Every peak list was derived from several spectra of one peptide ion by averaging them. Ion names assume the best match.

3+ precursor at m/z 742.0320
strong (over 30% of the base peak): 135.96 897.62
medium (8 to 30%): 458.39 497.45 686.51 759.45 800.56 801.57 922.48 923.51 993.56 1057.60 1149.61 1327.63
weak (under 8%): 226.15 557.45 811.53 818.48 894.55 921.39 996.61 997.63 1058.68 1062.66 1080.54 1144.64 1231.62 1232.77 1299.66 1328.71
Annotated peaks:
* 458.39 = y4
* 686.51 = y6
* 800.56 = y7
* 897.62 = y8
* 1057.60 = y9
* 1144.64 = y10
* 1231.62 = y11
* 759.45 = b6
* 922.48 = b7
* 993.56 = b8
* 497.45 = b8++
* 1080.54 = b9
* 1327.63 = b11
* 1062.66 = b9-H2O
* 1149.61 = b10-H2O
* 894.55 = a7
* 1299.66 = a11
* 135.96 = immonium Y
* 923.51 = b7 iso1
* 1058.68 = y9 iso1
* 1232.77 = y11 iso1
* 1328.71 = b11 iso1
Top hit: DLRPNYYASSC(cam)PNVEAIVR
Probability: 99%
Mods: carbamidomethylation on C11
Monoisotopic mass: 2223.0743 Da
Explained intensity: 89%
Order taken from the database: D1-Y6, V14-E15, A16-R19

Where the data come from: Organism of origin: Zea mays. The method of fragmentation was HCD. Low-resolution MS/MS; allow 0.5 m/z on fragment masses.